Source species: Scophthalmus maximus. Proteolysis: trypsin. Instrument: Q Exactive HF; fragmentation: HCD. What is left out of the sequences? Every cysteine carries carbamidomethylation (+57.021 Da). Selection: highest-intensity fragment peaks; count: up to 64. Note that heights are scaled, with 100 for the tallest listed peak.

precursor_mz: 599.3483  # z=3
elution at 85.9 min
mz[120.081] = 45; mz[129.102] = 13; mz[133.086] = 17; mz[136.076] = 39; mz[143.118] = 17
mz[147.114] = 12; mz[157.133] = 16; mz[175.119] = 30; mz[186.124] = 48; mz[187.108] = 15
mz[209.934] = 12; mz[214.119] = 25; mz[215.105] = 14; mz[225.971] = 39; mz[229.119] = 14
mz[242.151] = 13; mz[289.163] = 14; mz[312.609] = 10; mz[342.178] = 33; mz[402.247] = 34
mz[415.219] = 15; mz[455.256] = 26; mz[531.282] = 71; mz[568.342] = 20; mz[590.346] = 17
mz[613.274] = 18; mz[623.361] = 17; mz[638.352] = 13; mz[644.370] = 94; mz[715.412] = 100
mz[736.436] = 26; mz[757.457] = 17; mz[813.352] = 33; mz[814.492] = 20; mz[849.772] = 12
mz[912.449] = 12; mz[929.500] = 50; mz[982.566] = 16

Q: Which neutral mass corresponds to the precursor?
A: M = (m/z − 1.00728) × 3 = 1795.023 Da.

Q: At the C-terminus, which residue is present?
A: That is arginine (R).

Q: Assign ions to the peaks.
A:
* 175.119 = y1
* 186.124 = a2
* 187.108 = int SV
* 214.119 = b2
* 215.105 = int DV
* 229.119 = int LD
* 242.151 = int QL
* 289.163 = y2
* 342.178 = b3
* 402.247 = y3
* 415.219 = int SVLD
* 455.256 = b4
* 531.282 = y4
* 568.342 = b5
* 638.352 = b6-NH3
* 644.370 = y5
* 715.412 = y6
* 736.436 = b7-H2O
* 814.492 = y7
* 929.500 = y8
* 982.566 = b9

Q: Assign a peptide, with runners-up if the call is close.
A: NVQLLSVLDVALELNR
Estimated confidence: confident

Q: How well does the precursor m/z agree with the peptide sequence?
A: The mass error is +1.5 ppm, as the calculated m/z is 599.3474.

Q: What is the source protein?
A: Dihydrolipoamide acetyltransferase component of pyruvate dehydrogenase complex (F2P81_005084, A0A2U9C1C2), residues 375 to 390 (not unique: other genes encoding it, 1).

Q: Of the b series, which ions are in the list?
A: b2, b3, b4, b5 and b9.